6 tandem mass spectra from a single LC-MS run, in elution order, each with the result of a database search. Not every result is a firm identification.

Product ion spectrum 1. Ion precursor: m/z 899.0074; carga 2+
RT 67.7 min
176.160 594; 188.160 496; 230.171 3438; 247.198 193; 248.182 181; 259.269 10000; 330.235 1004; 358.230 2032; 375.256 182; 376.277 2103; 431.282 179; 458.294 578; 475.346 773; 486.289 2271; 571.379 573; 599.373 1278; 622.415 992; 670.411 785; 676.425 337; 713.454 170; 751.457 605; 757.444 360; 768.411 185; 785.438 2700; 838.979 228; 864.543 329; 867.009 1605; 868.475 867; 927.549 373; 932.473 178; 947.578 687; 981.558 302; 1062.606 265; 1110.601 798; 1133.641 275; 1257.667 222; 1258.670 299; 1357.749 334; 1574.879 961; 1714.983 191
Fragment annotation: 376.277: y1+; 475.346: y2+; 622.415: y3+; 751.457: y4+; 864.543: y5+; 358.230: b1+; 486.289: b2+; 599.373: b3+; 670.411: b4+; 785.438: b5+; 932.473: b6+; 947.578: y6-CH4SO+; 1062.606: y7-CH4SO+; 1133.641: y8-CH4SO+; 768.411: b5-NH3+; 868.475: b6-CH4SO+; 981.558: b7-CH4SO+; 1110.601: b8-CH4SO+; 1257.667: b9-CH4SO+; 330.235: a1+; 458.294: a2+; 571.379: a3+; 757.444: a5+; 230.171: intact tag; 1258.670: b9-CH4SO+ iso1
First choice: [TMT6plex]-QQLADM[Oxidation]IEFVK[TMT6plex] selected as M+1 99%
Formula: C75[13C]8H136N16[15N]2O23S | Bond coverage: 10 of 10 | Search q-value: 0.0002

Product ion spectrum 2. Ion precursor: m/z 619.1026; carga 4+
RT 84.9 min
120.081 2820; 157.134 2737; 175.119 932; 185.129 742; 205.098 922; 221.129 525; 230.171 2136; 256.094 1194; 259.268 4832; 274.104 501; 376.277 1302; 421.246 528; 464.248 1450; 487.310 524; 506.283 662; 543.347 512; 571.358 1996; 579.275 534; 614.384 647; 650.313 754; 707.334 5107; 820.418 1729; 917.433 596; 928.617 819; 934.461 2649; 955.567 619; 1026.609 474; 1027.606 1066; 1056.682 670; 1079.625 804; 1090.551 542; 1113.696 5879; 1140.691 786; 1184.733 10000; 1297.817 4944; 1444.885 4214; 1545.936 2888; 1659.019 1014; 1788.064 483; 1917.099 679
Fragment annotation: 175.119: y1+; 571.358: y5+; 928.617: y6+; 1056.682: y7+; 1113.696: y8+; 1184.733: y9+; 1297.817: y10+; 1444.885: y11+; 1545.936: y12+; 1659.019: y13+; 1788.064: y14+; 1917.099: y15+; 185.129: b2+; 157.134: a2+; 256.094: internal DSA-H2O; 274.104: internal DSA; 543.347: internal GQK[TMT6plex]; 614.384: internal AGQK[TMT6plex]; 120.081: immonium F; 230.171: intact tag
First choice: AIDSAVEELTFIAGQK[TMT6plex]PVVTR 99%
Formula: C108[13C]4H186N27[15N]O34 | Bond coverage: 13 of 20 | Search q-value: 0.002

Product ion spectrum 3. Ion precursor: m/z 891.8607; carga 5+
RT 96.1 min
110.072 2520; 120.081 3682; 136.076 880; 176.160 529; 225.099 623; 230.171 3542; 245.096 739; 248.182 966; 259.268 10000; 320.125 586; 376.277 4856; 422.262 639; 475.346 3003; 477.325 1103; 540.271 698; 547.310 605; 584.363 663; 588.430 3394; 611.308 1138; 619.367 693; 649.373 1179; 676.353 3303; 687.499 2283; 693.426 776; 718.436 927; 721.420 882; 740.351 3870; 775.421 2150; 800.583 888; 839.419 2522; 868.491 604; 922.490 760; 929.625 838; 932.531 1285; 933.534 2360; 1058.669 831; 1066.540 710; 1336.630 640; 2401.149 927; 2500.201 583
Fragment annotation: 376.277: y1+; 475.346: y2+; 588.430: y3+; 687.499: y4+; 800.583: y5+; 929.625: y6+; 1058.669: y7+; 540.271: b2+; 611.308: b3+; 740.351: b4+; 839.419: b5+; 547.310: b3-CH4SO+; 676.353: b4-CH4SO+; 775.421: b5-CH4SO+; 922.490: b6-CH4SO+; 1066.540: b8-CH4SO+; 584.363: internal PK[TMT6plex]E; 721.420: internal PK[TMT6plex]EH; 868.491: internal PK[TMT6plex]EHF; 110.072: immonium H; 120.081: immonium F; 136.076: immonium Y; 230.171: intact tag
First choice: [TMT6plex]-M[Oxidation]YAEVFSGLN[Deamidated]EDPK[TMT6plex]EHFQTIFGENHEELVLVK[TMT6plex] selected as M+1 40%; or [TMT6plex]-M[Oxidation]YAEVFSGLN[Deamidated]EDPK[TMT6plex]EHFQTIFGEN[Deamidated]HEELVLVK[TMT6plex] 25%; or [TMT6plex]-M[Oxidation]YAEVFSGLNEDPK[TMT6plex]EHFQ[Deamidated]TIFGENHEELVLVK[TMT6plex] selected as M+1 10%; or [TMT6plex]-M[Oxidation]YAEVFSGLN[Deamidated]EDPK[TMT6plex]EHFQ[Deamidated]TIFGENHEELVLVK[TMT6plex] 5%

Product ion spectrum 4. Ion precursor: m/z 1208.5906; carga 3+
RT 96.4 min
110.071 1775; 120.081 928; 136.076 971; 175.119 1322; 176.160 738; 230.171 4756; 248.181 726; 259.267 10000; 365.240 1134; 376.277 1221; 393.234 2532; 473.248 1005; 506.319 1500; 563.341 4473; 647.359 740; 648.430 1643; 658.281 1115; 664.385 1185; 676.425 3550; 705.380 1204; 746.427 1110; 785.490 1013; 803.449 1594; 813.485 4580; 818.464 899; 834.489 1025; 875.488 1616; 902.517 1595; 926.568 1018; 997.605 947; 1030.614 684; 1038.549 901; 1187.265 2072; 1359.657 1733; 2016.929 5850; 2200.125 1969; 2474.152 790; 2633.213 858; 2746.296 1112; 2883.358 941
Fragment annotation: 175.119: y1+; 393.234: b1+; 506.319: b2+; 563.341: b3+; 676.425: b4+; 813.485: b5+; 926.568: b6+; 997.605: b7+; 2200.125: b18+; 473.248: y5-CH4SO+; 1359.657: y12-CH4SO+; 2016.929: y18-CH4SO+; 2633.213: y24-CH4SO+; 2746.296: y25-CH4SO+; 2883.358: y26-CH4SO+; 365.240: a1+; 648.430: a4+; 785.490: a5+; 110.071: immonium H; 120.081: immonium F; 136.076: immonium Y; 230.171: intact tag
First choice: [TMT6plex]-YLGIHIASPVFDGAREEDVWETLEEAGM[Oxidation]SR selected as M+1 35%

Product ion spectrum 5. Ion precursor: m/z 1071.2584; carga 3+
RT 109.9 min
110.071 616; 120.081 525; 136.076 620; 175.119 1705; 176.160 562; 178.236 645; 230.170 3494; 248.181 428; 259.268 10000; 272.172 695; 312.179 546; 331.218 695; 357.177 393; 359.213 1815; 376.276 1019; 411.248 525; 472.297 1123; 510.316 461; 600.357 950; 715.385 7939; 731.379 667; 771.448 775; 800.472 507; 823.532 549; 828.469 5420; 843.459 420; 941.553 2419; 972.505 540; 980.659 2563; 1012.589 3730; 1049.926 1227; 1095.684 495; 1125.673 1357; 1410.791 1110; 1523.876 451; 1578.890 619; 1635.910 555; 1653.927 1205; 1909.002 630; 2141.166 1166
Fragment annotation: 175.119: y1+; 312.179: y2+; 411.248: y3+; 510.316: y4+; 980.659: y6+; 1095.684: y7+; 1410.791: y10+; 1523.876: y11+; 359.213: b1+; 472.297: b2+; 600.357: b3+; 715.385: b4+; 828.469: b5+; 941.553: b6+; 1012.589: b7+; 1125.673: b8+; 331.218: a1+; 800.472: a5+; 357.177: internal LQD; 731.379: internal EEDK[TMT6plex]; 110.071: immonium H; 230.170: intact tag
First choice: [TMT6plex]-ELQDIIAILGM[Oxidation]DELGEEDK[TMT6plex]LVVHR selected as M+2 99%
Formula: C135[13C]8H239N33[15N]2O45S | Bond coverage: 16 of 23 | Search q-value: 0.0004

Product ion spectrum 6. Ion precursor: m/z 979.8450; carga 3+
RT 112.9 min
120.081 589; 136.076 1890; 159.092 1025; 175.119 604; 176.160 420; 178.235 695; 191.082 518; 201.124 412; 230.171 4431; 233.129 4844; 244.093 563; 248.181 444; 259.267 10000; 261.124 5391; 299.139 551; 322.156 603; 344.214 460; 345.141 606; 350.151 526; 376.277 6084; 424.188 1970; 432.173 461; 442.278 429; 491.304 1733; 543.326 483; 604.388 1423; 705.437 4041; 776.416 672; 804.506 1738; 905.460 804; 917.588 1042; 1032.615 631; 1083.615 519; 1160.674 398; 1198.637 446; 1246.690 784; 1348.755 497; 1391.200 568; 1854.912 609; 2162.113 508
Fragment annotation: 175.119: y1+; 442.278: y4+; 543.326: y5+; 1083.615: y10+; 1198.637: y11+; 2162.113: y20+; 344.214: b1+; 776.416: b5+; 905.460: b6+; 1854.912: b15+; 120.081: immonium F; 230.171: intact tag
First choice: [TMT6plex]-NFIGDEPFAVLLGDDIVQAETPGLR with a sodium ion in place of a proton (+21.982 Da) (unlocalised) 40%

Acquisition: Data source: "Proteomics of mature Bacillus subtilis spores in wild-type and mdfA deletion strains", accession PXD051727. Sampled organism(s): Bacillus subtilis PY79. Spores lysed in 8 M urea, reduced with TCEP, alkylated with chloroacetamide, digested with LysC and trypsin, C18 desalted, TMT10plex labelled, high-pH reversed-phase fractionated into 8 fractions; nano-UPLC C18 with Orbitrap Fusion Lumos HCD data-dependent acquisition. Recorded for this sample: strain: PY79; material: mature spores; extract: high pH reversed-phase peptide fraction; fraction: 4. Digestion: trypsin.